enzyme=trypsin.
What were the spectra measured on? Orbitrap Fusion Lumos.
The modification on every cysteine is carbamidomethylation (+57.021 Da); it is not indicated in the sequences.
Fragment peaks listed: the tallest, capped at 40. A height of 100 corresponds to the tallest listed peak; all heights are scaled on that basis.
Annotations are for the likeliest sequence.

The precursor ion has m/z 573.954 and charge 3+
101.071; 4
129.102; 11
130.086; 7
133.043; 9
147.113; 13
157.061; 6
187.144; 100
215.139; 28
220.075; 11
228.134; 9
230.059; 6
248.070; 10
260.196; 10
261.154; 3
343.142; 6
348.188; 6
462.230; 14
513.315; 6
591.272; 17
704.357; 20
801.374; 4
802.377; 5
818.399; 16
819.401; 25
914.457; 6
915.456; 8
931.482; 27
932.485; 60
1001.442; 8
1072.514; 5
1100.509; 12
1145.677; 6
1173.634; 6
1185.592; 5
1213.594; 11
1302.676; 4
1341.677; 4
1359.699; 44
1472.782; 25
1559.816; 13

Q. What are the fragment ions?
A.
ion	m/z
y1 +K	147.113
y2 +I	260.196
y10	1173.634
y11 +E	1302.676
y12 +G	1359.699
y13 +I	1472.782
y14 +S	1559.816
b2 +CS	248.070
y1-18	129.102
y1-17	130.086
y12-18	1341.677
b2-18	230.059
b3-18	343.142
a1	133.043
a2	220.075

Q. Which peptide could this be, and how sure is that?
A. CSIGENNGRPEFVIK (confidence 99%)